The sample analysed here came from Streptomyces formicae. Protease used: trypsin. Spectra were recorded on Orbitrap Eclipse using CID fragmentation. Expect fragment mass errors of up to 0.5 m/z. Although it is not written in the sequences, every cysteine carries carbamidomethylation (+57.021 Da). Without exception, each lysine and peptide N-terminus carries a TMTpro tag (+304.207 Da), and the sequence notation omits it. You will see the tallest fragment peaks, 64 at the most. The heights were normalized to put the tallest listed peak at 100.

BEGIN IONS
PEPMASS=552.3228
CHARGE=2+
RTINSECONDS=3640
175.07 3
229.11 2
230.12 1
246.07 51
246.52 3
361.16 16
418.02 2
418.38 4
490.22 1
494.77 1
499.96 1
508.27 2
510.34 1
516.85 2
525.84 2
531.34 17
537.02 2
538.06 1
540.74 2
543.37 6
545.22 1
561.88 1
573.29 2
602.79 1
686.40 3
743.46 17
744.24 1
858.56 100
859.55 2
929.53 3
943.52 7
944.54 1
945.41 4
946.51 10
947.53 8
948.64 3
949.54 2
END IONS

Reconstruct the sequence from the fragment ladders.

The 2+ precursor at m/z 552.3228 corresponds to a neutral mass of 1102.631 Da.

y series | from C-terminus | start H2O + H+ (19.018):
y1 175.07: +156.05 = R
y2 246.07: +71.00 = A
y3 361.16: +115.09 = D
y5 573.29: +212.13 = a gap consistent with D + P, or L/I + V
y6 686.40: +113.11 = L/I
MH+ minus the last y ion: 417.24 = L/I with the terminal +304.21

From the N-terminus, the b series, with one proton (1.007) as its origin:
b1 418.38: +417.37 = L/I with the terminal +304.21
b2 531.34: +112.96 = L/I
b4 743.46: +212.12 = a gap consistent with D + P, or L/I + V
b5 858.56: +115.10 = D
b6 929.53: +70.97 = A
What is left from the last b ion to MH+ less water: 156.10 = R

So far the sequence reads LL[gap 212.12]DAR, with masses in place of the unread parts. L = Leu or Ile.

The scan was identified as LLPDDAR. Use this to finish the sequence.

212.12: PD, 212.080 by calculation
Peptide mass: 1102.631 Da (calculated).

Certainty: 99%
Annotated peaks:
ion	m/z
y1+	175.07
y2+	246.07
y3+	361.16
y5+	573.29
y6+	686.40
b1+	418.38
b2+	531.34
b4+	743.46
b5+	858.56
b6+	929.53
y2-NH3+	229.11
prec-H2O++	543.37
b5+ isotope	859.55